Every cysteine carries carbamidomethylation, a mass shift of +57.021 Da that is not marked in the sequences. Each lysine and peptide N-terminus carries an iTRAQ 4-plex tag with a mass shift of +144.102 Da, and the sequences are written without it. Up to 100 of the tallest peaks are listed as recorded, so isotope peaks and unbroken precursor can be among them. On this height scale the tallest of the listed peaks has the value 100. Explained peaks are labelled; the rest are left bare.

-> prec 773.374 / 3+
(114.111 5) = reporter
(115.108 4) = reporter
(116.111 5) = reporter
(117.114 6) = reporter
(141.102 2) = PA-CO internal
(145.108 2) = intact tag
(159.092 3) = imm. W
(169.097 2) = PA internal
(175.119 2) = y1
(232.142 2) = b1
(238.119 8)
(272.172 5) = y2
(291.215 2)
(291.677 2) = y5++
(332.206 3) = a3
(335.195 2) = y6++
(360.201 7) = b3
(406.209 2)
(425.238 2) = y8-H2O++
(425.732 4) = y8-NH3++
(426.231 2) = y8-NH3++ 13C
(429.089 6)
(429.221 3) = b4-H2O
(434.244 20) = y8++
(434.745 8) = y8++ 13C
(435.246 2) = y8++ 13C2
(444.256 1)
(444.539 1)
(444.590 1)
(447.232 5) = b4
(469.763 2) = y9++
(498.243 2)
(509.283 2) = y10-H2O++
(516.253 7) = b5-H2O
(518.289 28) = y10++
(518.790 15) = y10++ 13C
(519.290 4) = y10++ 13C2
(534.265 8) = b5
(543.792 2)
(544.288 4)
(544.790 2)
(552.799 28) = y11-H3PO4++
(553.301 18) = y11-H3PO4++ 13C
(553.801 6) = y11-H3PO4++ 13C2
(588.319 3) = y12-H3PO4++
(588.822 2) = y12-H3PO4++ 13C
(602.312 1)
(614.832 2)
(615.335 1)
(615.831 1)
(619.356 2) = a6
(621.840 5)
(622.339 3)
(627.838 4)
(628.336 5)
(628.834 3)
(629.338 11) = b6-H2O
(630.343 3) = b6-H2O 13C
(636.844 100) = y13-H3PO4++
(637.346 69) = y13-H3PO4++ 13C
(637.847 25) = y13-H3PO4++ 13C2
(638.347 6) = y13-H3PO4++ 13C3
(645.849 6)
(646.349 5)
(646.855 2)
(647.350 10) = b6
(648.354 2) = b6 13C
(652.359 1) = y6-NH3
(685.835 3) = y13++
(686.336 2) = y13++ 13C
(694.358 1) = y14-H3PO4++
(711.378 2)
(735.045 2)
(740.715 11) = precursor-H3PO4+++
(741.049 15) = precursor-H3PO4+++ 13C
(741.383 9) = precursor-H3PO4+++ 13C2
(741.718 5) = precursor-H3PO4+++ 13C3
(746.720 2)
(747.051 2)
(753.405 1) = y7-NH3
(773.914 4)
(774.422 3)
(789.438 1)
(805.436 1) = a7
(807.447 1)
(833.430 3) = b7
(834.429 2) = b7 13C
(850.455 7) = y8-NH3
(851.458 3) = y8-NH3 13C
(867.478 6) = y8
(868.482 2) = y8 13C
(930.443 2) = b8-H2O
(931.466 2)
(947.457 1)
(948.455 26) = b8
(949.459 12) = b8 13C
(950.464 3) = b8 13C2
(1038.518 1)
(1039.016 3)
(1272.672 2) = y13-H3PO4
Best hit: SGASSLWDPAS[Phospho]PAPTSGPRPR
ID confidence: near certain, 99%
Other possibilities: none in contention
Formula: C94[13C]3H153N29[15N]O34P
Calculated monoisotopic mass: 2317.0974 Da
Explained intensity: 86%
Cleavages seen: 14 of 20
Protein match: PHD finger protein 1 (PHF1, O43189)
Protein positions: 10-30
Neutral mass: 2317.100 Da

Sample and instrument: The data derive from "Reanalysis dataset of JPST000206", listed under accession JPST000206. Sample species: Homo sapiens. The digestion used trypsin. Spectra were acquired on LTQ Orbitrap Velos.